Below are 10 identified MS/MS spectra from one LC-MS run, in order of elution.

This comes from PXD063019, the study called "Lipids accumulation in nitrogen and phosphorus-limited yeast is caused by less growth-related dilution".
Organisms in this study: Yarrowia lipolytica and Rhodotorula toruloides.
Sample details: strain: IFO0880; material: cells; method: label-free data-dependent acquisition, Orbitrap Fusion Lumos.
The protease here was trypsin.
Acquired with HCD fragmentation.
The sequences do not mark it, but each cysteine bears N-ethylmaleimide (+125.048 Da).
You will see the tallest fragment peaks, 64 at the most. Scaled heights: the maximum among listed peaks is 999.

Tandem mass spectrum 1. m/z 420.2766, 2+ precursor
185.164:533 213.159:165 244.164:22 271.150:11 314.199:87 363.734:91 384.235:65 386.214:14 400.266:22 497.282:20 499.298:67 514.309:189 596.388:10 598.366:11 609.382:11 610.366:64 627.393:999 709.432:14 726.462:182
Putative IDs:
#1 LVLNRPK (0.99)
Annotation:
a(2): 185.164
b(2): 213.159
y(2): 244.164
int. NR: 271.150
y(5)²⁺: 314.199
y(6)²⁺: 363.734
int. LNR: 384.235
y(3): 400.266
y(4)-NH3: 497.282
y(4): 514.309
b(5): 596.388
y(5)-NH3: 610.366
y(5): 627.393
y(6)-NH3: 709.432
y(6): 726.462

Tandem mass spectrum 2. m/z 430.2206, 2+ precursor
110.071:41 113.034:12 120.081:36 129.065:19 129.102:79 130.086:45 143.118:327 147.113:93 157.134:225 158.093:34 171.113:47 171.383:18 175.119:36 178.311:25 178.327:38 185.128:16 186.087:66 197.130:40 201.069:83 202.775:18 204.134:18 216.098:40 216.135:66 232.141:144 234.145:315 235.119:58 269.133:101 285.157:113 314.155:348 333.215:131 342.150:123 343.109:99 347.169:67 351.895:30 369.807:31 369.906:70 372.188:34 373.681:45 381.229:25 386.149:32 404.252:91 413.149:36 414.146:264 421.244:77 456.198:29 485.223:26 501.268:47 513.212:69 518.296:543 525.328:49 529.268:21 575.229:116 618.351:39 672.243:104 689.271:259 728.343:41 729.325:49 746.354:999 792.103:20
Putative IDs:
#1 LCNAVSK (0.99)
Annotation:
y(1)-H2O: 129.102
y(1)-NH3: 130.086
y(1): 147.113
int. NA-CO: 158.093
int. NA: 186.087
y(2)-H2O: 216.135
y(2): 234.145
a(2): 314.155
y(3): 333.215
b(2): 342.150
int. CN: 343.109
int. NAVS: 372.188
y(6)²⁺: 373.681
y(4): 404.252
int. CNA: 414.146
b(3): 456.198
y(5)-NH3: 501.268
y(5): 518.296
y(6)-H2O: 728.343
y(6)-NH3: 729.325
y(6): 746.354
Probably co-isolated: GLNCDGR [z=2] - b(2) 171.113, y(1) 175.119, y(2) 232.141, b(3) 285.157, y(3) 347.169, b(4) 513.212, y(4) 575.229, y(5) 689.271

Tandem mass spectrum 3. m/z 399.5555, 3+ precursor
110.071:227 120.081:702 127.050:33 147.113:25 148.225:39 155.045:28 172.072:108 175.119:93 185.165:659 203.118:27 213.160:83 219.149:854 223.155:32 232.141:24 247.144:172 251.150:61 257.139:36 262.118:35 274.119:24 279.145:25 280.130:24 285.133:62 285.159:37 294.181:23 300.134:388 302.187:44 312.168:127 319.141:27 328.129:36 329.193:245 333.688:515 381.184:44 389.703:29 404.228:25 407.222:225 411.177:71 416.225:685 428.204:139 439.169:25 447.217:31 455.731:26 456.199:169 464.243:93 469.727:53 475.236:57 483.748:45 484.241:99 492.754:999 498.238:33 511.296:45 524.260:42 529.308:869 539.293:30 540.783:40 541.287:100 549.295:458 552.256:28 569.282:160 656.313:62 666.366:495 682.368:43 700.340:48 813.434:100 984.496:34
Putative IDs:
#1 VIGNFHLSPGR (0.99)
Annotation:
H immonium: 110.071
F immonium: 120.081
int. GN: 172.072
y(1): 175.119
a(2): 185.165
b(2): 213.160
int. HL-CO: 223.155
y(2): 232.141
int. HL: 251.150
int. FH-CO: 257.139
int. NF: 262.118
int. FH: 285.133
y(3)-NH3: 312.168
int. GNF: 319.141
y(3): 329.193
y(6)²⁺: 333.688
y(7)²⁺: 407.222
y(4): 416.225
y(8)-NH3²⁺: 455.731
int. GNFH: 456.199
y(8)²⁺: 464.243
y(9)-H2O²⁺: 483.748
y(9)-NH3²⁺: 484.241
y(9)²⁺: 492.754
y(5)-H2O: 511.296
y(5): 529.308
y(10)-NH3²⁺: 540.783
y(10)²⁺: 549.295
y(6): 666.366
y(7): 813.434
y(9): 984.496

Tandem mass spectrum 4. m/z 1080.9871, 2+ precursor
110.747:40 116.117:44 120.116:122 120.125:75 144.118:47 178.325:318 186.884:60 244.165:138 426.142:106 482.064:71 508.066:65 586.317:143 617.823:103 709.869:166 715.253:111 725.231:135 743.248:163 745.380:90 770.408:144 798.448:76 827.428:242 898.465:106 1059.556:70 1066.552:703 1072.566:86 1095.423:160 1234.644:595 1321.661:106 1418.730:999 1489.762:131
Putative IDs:
#1 CAGSCAPSPAPAAGPSPSSAPK (0.90)
Annotation:
y(2): 244.165
b(4)-H2O: 426.142
y(6): 586.317
y(14)²⁺: 617.823
y(16)²⁺: 709.869
a(6): 715.253
b(6)-H2O: 725.231
b(6): 743.248
y(17)²⁺: 745.380
y(8): 770.408
y(9): 827.428
y(10): 898.465
y(12): 1066.552
b(10): 1095.423
y(14): 1234.644
y(15): 1321.661
y(16): 1418.730
y(17): 1489.762

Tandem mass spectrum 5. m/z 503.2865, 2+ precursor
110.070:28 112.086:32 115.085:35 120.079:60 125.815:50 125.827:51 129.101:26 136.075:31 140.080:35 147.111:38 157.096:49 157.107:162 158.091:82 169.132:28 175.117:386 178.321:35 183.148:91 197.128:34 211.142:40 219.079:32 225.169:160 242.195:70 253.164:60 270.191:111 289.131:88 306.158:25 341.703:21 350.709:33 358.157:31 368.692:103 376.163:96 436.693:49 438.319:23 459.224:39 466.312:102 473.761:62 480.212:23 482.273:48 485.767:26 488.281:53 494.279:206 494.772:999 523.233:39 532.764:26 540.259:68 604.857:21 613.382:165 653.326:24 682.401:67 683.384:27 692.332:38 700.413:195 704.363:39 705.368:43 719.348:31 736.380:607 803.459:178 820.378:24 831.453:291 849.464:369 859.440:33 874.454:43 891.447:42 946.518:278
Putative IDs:
#1 RLPVFSMR (0.99)
Annotation:
R-NH3 immonium: 112.086
F immonium: 120.079
y(1)-H2O: 157.107
y(1)-NH3: 158.091
int. PV-CO: 169.132
y(1): 175.117
int. LP-CO: 183.148
int. PV: 197.128
int. LP: 211.142
int. SM: 219.079
a(2): 242.195
b(2)-NH3: 253.164
b(2): 270.191
y(2)-NH3: 289.131
y(2): 306.158
b(6)-H2O²⁺: 341.703
b(6)²⁺: 350.709
y(6)²⁺: 368.692
y(3)-NH3: 376.163
a(4): 438.319
b(4): 466.312
parent-H2O²⁺: 494.279
parent-NH3²⁺: 494.772
y(4)-NH3: 523.233
y(4): 540.259
b(5): 613.382
b(6)-H2O: 682.401
b(6)-NH3: 683.384
b(6): 700.413
y(6)-NH3: 719.348
y(6): 736.380
a(7): 803.459
b(7): 831.453
y(7): 849.464

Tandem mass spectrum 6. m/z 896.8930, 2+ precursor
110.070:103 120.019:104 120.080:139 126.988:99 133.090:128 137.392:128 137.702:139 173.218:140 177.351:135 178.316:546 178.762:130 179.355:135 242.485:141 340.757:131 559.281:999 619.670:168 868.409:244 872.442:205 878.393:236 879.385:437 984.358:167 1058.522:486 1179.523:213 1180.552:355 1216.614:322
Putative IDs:
#1 AM[Oxidation]DDQSAWEALPASER (0.90)
Annotation:
y(5): 559.281
y(8): 872.442
y(9): 1058.522
y(11): 1216.614

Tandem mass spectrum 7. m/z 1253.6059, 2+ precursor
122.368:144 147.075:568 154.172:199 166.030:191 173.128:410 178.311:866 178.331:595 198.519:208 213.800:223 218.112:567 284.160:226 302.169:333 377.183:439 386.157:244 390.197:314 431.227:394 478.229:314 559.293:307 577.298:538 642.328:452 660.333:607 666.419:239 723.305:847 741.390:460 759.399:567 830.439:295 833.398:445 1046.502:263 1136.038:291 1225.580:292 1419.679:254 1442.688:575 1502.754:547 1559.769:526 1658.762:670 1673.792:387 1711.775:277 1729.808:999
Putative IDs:
#1 TVTFQTVASESTHLGGGPSSTATAAQ (0.90)
Annotation:
y(1): 147.075
a(2): 173.128
y(2): 218.112
b(3)-H2O: 284.160
b(3): 302.169
int. TFQ: 377.183
y(4): 390.197
b(4)-H2O: 431.227
int. TFQT: 478.229
b(5)-H2O: 559.293
b(5): 577.298
b(6)-H2O: 660.333
b(7)-H2O: 759.399
b(8)-H2O: 830.439
y(9): 833.398
b(10)-H2O: 1046.502
b(24)-H2O²⁺: 1136.038
y(16): 1442.688
b(14): 1502.754
b(15): 1559.769
y(18): 1658.762
b(17): 1673.792
y(19)-H2O: 1711.775
y(19): 1729.808

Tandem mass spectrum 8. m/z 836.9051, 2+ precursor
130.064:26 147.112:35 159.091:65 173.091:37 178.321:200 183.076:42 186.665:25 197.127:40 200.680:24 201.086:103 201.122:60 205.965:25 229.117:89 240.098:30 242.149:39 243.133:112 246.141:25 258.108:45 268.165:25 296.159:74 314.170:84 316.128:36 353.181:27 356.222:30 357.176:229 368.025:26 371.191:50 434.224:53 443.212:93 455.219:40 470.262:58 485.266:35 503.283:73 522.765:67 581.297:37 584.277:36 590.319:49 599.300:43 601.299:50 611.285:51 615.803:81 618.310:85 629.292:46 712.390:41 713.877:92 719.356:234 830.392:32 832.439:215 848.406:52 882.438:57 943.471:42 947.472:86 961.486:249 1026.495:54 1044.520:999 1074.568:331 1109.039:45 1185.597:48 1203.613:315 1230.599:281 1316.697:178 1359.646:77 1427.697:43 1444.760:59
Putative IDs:
#1 EALEWPVEEGVSAEK (0.99)
Annotation:
y(1): 147.112
W immonium: 159.091
a(2): 173.091
b(2)-H2O: 183.076
int. PV: 197.127
b(2): 201.086
int. LE: 243.133
b(3)-H2O: 296.159
b(3): 314.170
int. EW: 316.128
y(4): 434.224
b(4): 443.212
y(10)²⁺: 522.765
y(6): 590.319
a(5): 601.299
b(5)-H2O: 611.285
y(11)²⁺: 615.803
b(5): 629.292
y(7): 719.356
y(8)-H2O: 830.392
y(8): 848.406
y(9): 947.472
y(10)-H2O: 1026.495
y(10): 1044.520
y(11): 1230.599
y(12): 1359.646
Probably co-isolated: VEQLELELTDEQVK [z=2] - b(2) 229.117, b(3) 357.176, b(4) 470.262, y(4) 503.283, b(5) 599.300, y(5) 618.310, b(6) 712.390, y(7) 832.439, y(8) 961.486, y(9) 1074.568, y(10) 1203.613, y(11) 1316.697, b(12) 1427.697, y(12) 1444.760

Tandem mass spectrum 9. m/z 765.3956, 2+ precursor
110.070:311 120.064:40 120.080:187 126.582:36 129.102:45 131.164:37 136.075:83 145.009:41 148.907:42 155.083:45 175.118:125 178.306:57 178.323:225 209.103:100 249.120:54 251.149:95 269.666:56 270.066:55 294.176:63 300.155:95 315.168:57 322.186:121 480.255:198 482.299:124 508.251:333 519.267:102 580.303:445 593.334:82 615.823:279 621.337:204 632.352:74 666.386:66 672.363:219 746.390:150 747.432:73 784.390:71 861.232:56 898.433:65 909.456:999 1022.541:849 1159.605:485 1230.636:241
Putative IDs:
#1 ADIAHLYNIGTWR (0.99)
Annotation:
H immonium: 110.070
Y immonium: 136.075
y(1): 175.118
int. AH: 209.103
int. HL: 251.149
b(3): 300.155
int. IAH: 322.186
a(5): 480.255
b(5): 508.251
y(4): 519.267
y(9)²⁺: 580.303
y(10)²⁺: 615.823
b(6): 621.337
y(5): 632.352
y(11)²⁺: 672.363
y(6): 746.390
b(8): 898.433
y(7): 909.456
y(8): 1022.541
y(9): 1159.605
y(10): 1230.636

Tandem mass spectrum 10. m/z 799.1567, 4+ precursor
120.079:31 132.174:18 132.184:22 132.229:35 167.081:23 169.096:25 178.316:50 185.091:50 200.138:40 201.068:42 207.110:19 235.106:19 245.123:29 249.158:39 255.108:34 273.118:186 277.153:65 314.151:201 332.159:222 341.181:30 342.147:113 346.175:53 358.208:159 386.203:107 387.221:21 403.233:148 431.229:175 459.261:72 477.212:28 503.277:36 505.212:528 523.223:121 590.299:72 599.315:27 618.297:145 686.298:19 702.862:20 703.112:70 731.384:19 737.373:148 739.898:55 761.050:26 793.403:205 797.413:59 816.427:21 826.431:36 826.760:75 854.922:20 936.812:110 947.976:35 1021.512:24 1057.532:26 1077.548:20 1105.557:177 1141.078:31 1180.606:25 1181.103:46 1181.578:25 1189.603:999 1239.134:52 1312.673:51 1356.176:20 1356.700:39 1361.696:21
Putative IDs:
#1 ASNIPSFVPAPAFSVDDRGPYPPHLTSPTR (0.90)
Annotation:
F immonium: 120.079
int. PS-H2O: 167.081
int. PA: 169.096
int. PS: 185.091
int. SF: 235.106
a(3): 245.123
b(3)-H2O: 255.108
b(3): 273.118
int. PSF-H2O: 314.151
int. PSF: 332.159
a(4): 358.208
b(4): 386.203
int. PSFV: 431.229
y(9)²⁺: 503.277
y(13)-NH3²⁺: 731.384
y(20)³⁺: 737.373
y(13)²⁺: 739.898
y(21)³⁺: 761.050
y(22)³⁺: 793.403
y(14)²⁺: 797.413
b(8): 816.427
y(23)³⁺: 826.431
y(23)³⁺ 13C: 826.760
y(15)²⁺: 854.922
y(26)³⁺: 936.812
y(17)²⁺: 947.976
y(18)²⁺: 1021.512
y(20)²⁺: 1105.557
y(21)²⁺: 1141.078
y(22)-H2O²⁺: 1180.606
y(22)-H2O²⁺ 13C: 1181.103
y(22)²⁺: 1189.603
y(23)²⁺: 1239.134
y(24)²⁺: 1312.673
y(25)²⁺: 1356.176